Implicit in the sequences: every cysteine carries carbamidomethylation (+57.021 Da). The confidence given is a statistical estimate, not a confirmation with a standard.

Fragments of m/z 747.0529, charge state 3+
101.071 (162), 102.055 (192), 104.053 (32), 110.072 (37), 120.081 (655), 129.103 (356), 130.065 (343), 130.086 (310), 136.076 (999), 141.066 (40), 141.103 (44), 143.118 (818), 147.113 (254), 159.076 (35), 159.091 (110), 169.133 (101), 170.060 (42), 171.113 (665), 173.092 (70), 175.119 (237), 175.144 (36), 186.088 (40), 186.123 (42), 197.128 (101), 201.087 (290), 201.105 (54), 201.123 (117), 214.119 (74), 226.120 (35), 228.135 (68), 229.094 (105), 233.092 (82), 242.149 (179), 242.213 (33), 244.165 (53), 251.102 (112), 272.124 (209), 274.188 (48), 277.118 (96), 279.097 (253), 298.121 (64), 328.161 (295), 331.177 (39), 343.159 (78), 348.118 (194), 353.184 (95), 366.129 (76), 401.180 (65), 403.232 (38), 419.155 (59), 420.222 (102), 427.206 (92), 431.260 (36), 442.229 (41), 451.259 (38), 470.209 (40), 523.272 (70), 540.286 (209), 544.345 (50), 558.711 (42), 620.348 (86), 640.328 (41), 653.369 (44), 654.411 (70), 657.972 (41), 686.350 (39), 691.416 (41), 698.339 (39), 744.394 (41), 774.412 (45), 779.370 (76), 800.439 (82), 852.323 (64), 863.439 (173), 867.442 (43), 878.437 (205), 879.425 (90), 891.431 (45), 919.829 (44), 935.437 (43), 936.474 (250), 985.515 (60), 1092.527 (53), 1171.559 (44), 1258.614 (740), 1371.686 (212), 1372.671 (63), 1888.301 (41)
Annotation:
102.055: immonium E
110.072: immonium H
120.081: immonium F
143.118: a2
171.113: b2
175.119: y1
242.149: b3
272.124: int. AEA
328.161: int. VNN
353.184: b4-H2O
427.206: y3
442.229: b5
540.286: y4
653.369: y5
686.350: y12^2
800.439: y6
985.515: y8
1258.614: y11
1371.686: y12
Rank 1: AVAEAVNNVISGENAFILHDR - 99%
Calculated mass: 2238.1393 Da; Mass error: -1.1 ppm; Cleavages seen: 11 of 20; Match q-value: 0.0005; Protein: Alanine--tRNA ligase (Tb06.3D8.610, Q583T3); Position in protein: 399-419; Organism: Trypanosoma brucei; Order not shown by the fragments: A1-V2, E4-A5, V6-V9, S11-E13, N14-A15, H19-D20

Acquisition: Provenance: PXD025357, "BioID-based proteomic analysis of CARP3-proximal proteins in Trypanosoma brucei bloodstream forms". The sample was sourced from Trypanosoma brucei. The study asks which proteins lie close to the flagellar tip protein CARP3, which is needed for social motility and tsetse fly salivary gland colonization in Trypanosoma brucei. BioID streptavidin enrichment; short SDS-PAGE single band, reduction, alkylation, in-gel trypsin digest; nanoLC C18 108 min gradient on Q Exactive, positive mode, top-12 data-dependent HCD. Conditions of this sample: material: cells; time: bloodstream form. Digestion was done with trypsin. Measured on Q Exactive. The peak lists were processed by MaxQuant, which moves fragments of known charge to their 1+ m/z.